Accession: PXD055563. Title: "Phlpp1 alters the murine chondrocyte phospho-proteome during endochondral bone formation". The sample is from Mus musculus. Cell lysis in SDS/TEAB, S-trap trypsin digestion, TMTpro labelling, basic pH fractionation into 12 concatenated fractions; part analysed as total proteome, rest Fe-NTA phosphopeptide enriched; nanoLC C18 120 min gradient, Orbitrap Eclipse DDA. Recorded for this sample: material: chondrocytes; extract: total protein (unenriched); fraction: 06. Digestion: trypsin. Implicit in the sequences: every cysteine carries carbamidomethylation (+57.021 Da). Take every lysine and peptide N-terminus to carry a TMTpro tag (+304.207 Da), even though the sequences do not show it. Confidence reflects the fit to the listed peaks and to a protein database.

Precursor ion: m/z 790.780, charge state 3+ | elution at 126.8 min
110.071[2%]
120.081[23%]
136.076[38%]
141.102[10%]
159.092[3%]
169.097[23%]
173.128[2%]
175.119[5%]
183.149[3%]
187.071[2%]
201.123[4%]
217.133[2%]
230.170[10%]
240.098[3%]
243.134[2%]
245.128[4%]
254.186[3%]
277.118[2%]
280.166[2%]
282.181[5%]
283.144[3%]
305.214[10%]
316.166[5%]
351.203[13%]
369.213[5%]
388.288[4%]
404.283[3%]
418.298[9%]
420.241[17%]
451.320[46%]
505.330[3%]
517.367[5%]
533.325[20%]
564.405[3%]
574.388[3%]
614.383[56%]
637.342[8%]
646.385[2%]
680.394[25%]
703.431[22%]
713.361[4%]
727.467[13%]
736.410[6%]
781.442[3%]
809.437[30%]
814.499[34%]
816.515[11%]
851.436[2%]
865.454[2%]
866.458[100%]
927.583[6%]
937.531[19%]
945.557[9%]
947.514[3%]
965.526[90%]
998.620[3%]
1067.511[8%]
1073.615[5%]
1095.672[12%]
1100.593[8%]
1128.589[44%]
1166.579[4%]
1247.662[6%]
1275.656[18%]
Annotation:
- 866.458: b5
- 965.526: b6
- 614.383: y2
- 451.320: y1
- 1128.589: b7
- 136.076: imm. Y
- 814.499: y4
- 809.437: b4
- 680.394: b3
- 120.081: imm. F
- 169.097: internal PA
- 533.325: b2
- 937.531: a6
- 1275.656: b8
- 420.241: b1
- 727.467: y3
- 1095.672: y7
- 305.214: whole tag
- 141.102: internal PA-CO
- 1100.593: a7
- 927.583: y5
- 1247.662: a8
- 369.213: internal PAIS
- 282.181: internal PAI
- 316.166: internal FPA
- 245.128: internal FP
- 201.123: internal IS
- 781.442: a4
- 998.620: y6
- 505.330: a2
- 947.514: b6-H2O
- 173.128: internal IS-CO
- 217.133: internal FP-CO
- 277.118: internal FE
- 187.071: internal EG
Candidate: DIFEGVYFPAISLYK (prob. 99%)
Mods: only the fixed ones
Elemental formula: C103[13C]14H174N18[15N]4O29
Calculated monoisotopic mass: 2369.3168 Da
Intensity explained: 81%
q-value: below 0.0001
Protein: Set1/Ash2 histone methyltransferase complex subunit ASH2 (Ash2l, Q91X20)
Taxon: Mus musculus
Precursor neutral mass: 2369.318 Da
Residues whose order the peaks leave open: none
Probably mixed in: IVGELEQMVSEDVPLDHR/3 at m/z 790.75, with y1 175.119, b2 517.367, b3 574.388, y5 637.342, b4 703.431, y6 736.410, b5 816.515, y7 851.436, b6 945.557, y9 1067.511, b7 1073.615, y10 1166.579